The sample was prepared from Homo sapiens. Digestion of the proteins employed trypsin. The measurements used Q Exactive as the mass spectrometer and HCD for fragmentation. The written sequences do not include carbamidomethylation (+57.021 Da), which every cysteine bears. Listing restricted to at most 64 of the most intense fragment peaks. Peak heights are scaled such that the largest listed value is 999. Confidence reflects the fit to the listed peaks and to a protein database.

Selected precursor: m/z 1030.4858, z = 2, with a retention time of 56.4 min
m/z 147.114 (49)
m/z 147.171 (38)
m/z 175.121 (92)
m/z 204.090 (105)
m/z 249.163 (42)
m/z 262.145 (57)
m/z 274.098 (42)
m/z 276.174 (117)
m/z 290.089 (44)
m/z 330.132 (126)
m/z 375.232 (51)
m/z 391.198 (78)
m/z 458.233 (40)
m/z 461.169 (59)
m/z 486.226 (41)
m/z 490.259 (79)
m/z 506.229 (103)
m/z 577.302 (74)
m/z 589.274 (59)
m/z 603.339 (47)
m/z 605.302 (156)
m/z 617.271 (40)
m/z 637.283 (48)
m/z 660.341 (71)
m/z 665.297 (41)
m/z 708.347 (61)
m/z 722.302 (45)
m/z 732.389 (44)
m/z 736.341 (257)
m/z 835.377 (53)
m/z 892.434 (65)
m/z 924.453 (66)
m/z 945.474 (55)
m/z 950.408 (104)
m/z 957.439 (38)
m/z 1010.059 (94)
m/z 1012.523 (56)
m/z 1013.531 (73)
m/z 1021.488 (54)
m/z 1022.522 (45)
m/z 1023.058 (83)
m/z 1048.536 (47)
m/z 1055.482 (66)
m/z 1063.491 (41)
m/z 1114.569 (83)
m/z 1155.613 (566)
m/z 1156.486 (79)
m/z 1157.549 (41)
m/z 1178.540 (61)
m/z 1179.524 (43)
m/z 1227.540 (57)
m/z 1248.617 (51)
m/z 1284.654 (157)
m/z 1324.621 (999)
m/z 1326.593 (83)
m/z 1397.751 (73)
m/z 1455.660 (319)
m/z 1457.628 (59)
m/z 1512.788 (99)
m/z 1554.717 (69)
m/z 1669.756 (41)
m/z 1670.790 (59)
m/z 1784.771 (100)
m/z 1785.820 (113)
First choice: FKDDVMPATYCEIDLDK
Conf.: 99%
Close rivals: -
Precursor error: +14.2 ppm; Explained intensity: 52%; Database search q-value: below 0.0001; Observed mass: 2058.957 Da; Residues whose order the peaks leave open: F1-K2, A8-T9, Y10-C11
Labelled peaks:
y1 147.114
y2 262.145
y3 375.232
y4 490.259
y5 603.339
y6 732.389
y8 1055.482
y10 1227.540
y11 1324.621
y12 1455.660
y13 1554.717
y14 1669.756
y14 2+ 835.377
y15 1784.771
b2 276.174
b3 391.198
b4 506.229
b5 605.302
b6 736.341
b12 1457.628
b16 2+ 957.439
a5 577.302
a6 708.347
parent-H2O 2+ 1021.488
int. DDV 330.132
int. KDDV 458.233